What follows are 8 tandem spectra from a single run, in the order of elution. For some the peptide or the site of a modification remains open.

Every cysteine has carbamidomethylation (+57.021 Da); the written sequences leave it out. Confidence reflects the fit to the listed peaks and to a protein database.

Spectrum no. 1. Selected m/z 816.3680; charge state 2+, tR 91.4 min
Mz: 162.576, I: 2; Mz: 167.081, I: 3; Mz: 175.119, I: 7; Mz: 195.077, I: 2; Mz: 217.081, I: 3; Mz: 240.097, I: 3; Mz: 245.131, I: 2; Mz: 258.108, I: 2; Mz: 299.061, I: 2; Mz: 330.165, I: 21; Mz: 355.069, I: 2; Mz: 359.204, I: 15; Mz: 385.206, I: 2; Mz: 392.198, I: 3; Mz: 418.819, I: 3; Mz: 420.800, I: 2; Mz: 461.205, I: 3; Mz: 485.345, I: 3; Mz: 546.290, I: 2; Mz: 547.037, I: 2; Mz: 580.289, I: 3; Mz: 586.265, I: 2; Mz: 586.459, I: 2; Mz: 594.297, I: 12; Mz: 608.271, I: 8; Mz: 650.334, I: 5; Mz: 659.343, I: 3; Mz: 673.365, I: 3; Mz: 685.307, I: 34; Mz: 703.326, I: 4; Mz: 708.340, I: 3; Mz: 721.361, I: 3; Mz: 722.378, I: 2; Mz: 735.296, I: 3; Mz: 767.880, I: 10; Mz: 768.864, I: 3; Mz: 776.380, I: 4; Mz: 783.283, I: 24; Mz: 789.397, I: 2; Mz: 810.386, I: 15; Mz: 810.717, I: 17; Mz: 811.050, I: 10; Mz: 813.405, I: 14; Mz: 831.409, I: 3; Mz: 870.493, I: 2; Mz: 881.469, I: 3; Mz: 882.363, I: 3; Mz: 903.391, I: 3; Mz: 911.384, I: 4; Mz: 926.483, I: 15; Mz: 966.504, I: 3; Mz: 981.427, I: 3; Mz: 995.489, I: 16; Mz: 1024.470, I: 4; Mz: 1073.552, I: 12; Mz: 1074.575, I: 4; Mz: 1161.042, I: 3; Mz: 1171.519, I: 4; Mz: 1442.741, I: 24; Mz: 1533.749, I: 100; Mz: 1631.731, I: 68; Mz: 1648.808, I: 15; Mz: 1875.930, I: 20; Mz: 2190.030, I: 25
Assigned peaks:
* 175.119 = y1
* 217.081 = b2
* 330.165 = b3
* 359.204 = y3
* 392.198 = internal-LMF
* 461.205 = b4
* 586.265 = y9++
* 608.271 = b5
* 659.343 = y11-H3PO4++
* 685.307 = y6-H3PO4
* 708.340 = y11++
* 721.361 = b6
* 783.283 = y6
* 813.405 = y7-H3PO4
* 911.384 = y7
* 926.483 = y8-H3PO4
* 1024.470 = y8
* 1073.552 = y9-H3PO4
* 1171.519 = y9
* 1631.731 = prec
Best hit: TDLMFLKPCS[Phospho]PSR
Assignment confidence: confident, 98%
Next best: none in contention
Precursor mass error: -2.1 ppm; Residues the ladder does not order: T1-D2, P8-S10, P11-S12

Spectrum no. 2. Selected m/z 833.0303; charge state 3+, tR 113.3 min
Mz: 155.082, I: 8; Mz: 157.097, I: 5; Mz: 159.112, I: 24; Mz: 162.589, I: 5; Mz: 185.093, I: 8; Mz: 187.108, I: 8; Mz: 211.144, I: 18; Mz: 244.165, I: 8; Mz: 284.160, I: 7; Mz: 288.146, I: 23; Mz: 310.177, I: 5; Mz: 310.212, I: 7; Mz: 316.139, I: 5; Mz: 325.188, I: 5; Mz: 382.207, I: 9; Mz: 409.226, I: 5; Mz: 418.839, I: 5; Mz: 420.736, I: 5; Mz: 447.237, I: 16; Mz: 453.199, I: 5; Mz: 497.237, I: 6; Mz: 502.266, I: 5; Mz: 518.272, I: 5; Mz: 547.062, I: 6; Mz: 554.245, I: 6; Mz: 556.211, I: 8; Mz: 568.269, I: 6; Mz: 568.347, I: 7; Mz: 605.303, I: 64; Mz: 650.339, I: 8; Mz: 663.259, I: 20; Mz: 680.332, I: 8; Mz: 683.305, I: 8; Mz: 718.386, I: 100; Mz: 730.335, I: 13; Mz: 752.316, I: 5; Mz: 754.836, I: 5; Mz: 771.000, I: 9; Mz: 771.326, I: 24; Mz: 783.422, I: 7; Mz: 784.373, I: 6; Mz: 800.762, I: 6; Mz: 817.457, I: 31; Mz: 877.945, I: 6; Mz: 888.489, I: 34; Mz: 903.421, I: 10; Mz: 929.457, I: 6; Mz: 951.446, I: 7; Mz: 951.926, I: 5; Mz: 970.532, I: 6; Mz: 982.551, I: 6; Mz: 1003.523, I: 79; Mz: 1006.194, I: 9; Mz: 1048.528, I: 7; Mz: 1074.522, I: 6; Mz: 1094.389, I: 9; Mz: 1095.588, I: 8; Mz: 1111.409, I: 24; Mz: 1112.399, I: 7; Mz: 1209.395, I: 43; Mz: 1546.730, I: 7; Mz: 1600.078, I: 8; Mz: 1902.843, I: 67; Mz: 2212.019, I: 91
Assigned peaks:
* 159.112 = a2
* 187.108 = b2
* 284.160 = b3
* 310.177 = y2
* 382.207 = internal-PGLN
* 409.226 = y7++
* 447.237 = y3
* 497.237 = internal-PGLND
* 502.266 = y9++
* 518.272 = y4
* 568.269 = internal-PGLNDA
* 605.303 = y5
* 718.386 = y6
* 771.000 = y21+++
* 817.457 = y7
* 888.489 = y8
* 1003.523 = y9
Best hit: SVPGLNDADS[Phospho]DEDVDAVLSAHYK
Assignment confidence: probable, 90%
Next best: none in contention
Precursor mass error: -0.1 ppm; From protein: Synaptotagmin-like protein 5 (LOC113053180, A0A6P6KNA2); Residues the ladder does not order: S1-V2, G4-V14, Y22-K23

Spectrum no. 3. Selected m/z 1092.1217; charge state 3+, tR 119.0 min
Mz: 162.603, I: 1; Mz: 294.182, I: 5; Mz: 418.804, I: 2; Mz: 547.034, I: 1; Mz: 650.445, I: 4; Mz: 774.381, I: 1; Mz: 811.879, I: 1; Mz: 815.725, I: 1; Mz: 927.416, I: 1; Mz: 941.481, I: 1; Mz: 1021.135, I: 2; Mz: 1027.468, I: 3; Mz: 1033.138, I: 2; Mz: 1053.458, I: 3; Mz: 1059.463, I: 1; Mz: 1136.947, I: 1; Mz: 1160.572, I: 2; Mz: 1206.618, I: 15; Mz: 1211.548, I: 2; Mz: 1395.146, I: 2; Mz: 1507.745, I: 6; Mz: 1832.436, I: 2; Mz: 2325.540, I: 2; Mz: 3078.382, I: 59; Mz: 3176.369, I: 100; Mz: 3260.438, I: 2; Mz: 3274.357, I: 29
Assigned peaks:
* 294.182 = y2
* 811.879 = y16++
* 1059.463 = prec-H3PO4+++
* 1206.618 = y12
* 1507.745 = y15
* 3274.357 = prec
Best hit: [Acetyl]-ALS[Phospho]LSQDRS[Phospho]FDDDDSVDGSRPSSAQAAFK
Assignment confidence: unlikely, 20%
Next best: [Acetyl]-ALSLS[Phospho]QDRS[Phospho]FDDDDSVDGSRPSSAQAAFK, unlikely, 20%; [Acetyl]-ALS[Phospho]LS[Phospho]QDRSFDDDDSVDGSRPSSAQAAFK, unlikely, 20%

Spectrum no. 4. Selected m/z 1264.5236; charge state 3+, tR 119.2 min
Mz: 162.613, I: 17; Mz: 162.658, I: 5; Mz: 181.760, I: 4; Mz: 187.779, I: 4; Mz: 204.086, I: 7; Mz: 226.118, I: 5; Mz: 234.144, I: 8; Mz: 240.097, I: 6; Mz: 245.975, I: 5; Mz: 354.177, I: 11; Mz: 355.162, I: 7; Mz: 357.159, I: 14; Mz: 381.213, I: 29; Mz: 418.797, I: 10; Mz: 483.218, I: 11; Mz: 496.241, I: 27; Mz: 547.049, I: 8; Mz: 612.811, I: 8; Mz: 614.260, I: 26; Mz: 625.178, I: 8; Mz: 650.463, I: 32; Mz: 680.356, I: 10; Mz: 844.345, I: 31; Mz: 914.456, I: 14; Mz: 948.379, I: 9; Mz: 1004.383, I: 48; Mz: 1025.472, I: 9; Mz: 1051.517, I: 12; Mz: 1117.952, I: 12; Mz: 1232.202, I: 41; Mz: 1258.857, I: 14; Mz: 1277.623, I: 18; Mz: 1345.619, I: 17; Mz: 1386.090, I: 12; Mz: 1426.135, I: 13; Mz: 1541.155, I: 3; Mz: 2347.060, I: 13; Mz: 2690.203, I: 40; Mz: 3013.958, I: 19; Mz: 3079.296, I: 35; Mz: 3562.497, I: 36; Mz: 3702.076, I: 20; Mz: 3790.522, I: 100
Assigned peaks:
* 226.118 = internal-PQ
* 234.144 = y2
* 354.177 = internal-PQQ
* 355.162 = internal-PEQ
* 357.159 = b3
* 381.213 = y3
* 483.218 = internal-PQQE
* 496.241 = y4
* 614.260 = b5
* 680.356 = y6
* 844.345 = b7
* 914.456 = y8
* 1004.383 = b8
* 1051.517 = y9
* 1258.857 = prec-NH3+++
* 1277.623 = y11
* 1345.619 = y24-H3PO4++
* 1386.090 = y24-NH3++
* 2690.203 = y24-H3PO4
* 3562.497 = y31-H3PO4
Best hit: MPQQETECPEQSLSVECGQES[Phospho]PEHSFALDFSK
Assignment confidence: likely, 75%
Next best: MPQQETECPEQSLS[Phospho]VECGQESPEHSFALDFSK, unlikely, 10%; MPQQETECPEQS[Phospho]LSVECGQESPEHSFALDFSK, unlikely, 5%
From protein: Microtubule-associated protein 1B-like (LOC113049537, A0A6P6K7B5)

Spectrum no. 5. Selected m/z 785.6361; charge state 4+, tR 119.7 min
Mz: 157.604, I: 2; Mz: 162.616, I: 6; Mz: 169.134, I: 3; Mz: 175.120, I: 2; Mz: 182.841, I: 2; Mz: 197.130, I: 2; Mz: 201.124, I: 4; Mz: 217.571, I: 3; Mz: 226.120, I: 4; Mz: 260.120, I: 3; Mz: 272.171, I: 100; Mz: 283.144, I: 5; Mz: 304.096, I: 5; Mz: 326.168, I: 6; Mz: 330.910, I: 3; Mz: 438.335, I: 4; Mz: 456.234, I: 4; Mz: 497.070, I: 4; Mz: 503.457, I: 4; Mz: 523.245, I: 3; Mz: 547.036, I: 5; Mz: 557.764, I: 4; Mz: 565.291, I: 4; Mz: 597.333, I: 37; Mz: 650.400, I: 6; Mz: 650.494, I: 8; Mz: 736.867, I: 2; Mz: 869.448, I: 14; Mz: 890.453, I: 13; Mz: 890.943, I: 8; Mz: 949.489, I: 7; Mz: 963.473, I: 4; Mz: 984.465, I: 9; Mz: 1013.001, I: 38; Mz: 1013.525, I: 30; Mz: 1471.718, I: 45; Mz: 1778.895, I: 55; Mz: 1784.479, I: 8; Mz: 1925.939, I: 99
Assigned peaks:
* 175.120 = y1
* 226.120 = b2-H2O
* 272.171 = y2
* 304.096 = internal-MDG
* 326.168 = internal-PLD
* 597.333 = y5
* 869.448 = y8
* 963.473 = b16++
* 984.465 = y9
* 1013.001 = b17++
* 1778.895 = b15
* 1925.939 = b16
Best hit: DKPVQIRPWNLNDSDFVMDGSQPLDPR
Assignment confidence: probable, 90%
Next best: none in contention
Precursor mass error: -1.3 ppm; Residues the ladder does not order: D1-D15, G20-Q22, P23-D25

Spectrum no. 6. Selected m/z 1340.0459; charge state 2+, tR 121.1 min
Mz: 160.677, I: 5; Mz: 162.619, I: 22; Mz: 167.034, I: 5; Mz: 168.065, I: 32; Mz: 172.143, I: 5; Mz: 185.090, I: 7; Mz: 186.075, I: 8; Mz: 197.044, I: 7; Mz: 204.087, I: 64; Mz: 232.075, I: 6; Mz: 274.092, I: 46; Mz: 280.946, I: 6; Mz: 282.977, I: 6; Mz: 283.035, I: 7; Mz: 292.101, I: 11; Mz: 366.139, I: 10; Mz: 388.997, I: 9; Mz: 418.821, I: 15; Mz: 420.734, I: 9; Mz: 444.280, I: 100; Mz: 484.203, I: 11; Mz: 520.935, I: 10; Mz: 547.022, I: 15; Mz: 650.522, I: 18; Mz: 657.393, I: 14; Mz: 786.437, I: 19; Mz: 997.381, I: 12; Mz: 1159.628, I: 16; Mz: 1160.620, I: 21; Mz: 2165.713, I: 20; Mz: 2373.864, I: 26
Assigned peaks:
* 444.280 = y4
* 484.203 = b5-NH3
* 657.393 = y6
* 786.437 = y7
* 1159.628 = y10
Best hit: QGSIDSDMEDS[Phospho]DCPYIENVPSIK
Assignment confidence: unlikely, 35%
Next best: QGSIDS[Phospho]DMEDSDCPYIENVPSIK, unlikely, 20%

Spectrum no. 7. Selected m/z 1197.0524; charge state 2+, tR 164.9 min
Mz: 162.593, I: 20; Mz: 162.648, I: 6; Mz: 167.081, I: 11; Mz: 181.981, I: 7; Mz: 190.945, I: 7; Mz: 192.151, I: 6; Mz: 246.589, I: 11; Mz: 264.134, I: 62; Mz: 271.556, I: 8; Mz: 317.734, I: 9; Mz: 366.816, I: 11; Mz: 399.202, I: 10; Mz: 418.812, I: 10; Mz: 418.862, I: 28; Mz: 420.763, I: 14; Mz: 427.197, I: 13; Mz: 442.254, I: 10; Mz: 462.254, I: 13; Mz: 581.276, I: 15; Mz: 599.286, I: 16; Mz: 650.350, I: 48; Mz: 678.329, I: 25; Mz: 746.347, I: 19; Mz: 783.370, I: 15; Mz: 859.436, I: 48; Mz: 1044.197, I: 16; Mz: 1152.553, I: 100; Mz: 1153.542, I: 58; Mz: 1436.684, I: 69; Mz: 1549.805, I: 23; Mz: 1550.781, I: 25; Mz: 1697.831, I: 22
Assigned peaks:
* 167.081 = b2-H3PO4
* 264.134 = b3-H3PO4
* 427.197 = b4-H3PO4
* 462.254 = y4
* 599.286 = b6-H3PO4
* 678.329 = y6
* 746.347 = b7-H3PO4
* 859.436 = b8-H3PO4
* 1152.553 = y10
* 1436.684 = y13
Best hit: S[Phospho]PPYTAFLGNLPYDVSEDSIK
Assignment confidence: probable, 90%
Next best: none in contention
Precursor mass error: +1.1 ppm; From protein: Eukaryotic translation initiation factor 4B (eif4ba, A0A6P6J4L9); Residues the ladder does not order: S1-L8, G9-L11, P12-V15, S16-E17, D18-K21

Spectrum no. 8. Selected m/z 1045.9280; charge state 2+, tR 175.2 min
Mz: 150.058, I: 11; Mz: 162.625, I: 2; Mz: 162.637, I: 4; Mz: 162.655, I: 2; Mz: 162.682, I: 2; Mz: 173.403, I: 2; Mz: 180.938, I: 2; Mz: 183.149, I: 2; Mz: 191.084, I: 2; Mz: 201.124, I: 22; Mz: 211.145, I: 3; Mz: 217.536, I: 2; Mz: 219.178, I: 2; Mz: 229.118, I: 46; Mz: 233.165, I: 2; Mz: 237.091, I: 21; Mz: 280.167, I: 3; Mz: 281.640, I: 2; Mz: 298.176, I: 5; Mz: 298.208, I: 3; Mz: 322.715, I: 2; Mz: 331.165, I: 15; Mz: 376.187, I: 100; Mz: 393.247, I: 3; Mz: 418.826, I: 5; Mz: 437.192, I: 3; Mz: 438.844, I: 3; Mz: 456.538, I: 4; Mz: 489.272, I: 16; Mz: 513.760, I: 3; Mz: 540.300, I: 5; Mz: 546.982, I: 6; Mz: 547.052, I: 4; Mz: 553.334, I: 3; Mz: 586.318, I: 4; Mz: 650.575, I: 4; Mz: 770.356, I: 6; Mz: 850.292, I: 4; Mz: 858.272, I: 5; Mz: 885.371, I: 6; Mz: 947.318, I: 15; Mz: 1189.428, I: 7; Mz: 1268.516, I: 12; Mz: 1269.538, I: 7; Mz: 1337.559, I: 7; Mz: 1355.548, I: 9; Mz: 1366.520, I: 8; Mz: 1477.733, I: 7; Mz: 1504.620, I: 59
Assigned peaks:
* 150.058 = y1
* 183.149 = internal-LP-CO
* 201.124 = a2
* 211.145 = internal-LP
* 229.118 = b2
* 237.091 = y2
* 280.167 = internal-PLS-H2O
* 298.176 = internal-PLS
* 376.187 = b3
* 489.272 = b4
* 540.300 = internal-PLSLE
* 586.318 = b5
* 850.292 = y8-H3PO4
* 1504.620 = y14-H3PO4
Best hit: DLFLPLSLEDDDS[Phospho]QGESM
Assignment confidence: likely, 65%
Next best: DLFLPLS[Phospho]LEDDDSQGESM, unlikely, 25%
From protein: Neuronal migration protein doublecortin (LOC113084161, A0A6P6NNW3)

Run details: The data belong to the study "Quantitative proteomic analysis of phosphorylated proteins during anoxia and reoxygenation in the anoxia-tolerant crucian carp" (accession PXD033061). The biological material was derived from Carassius carassius. Digest: trypsin. Analysis was carried out on Q Exactive.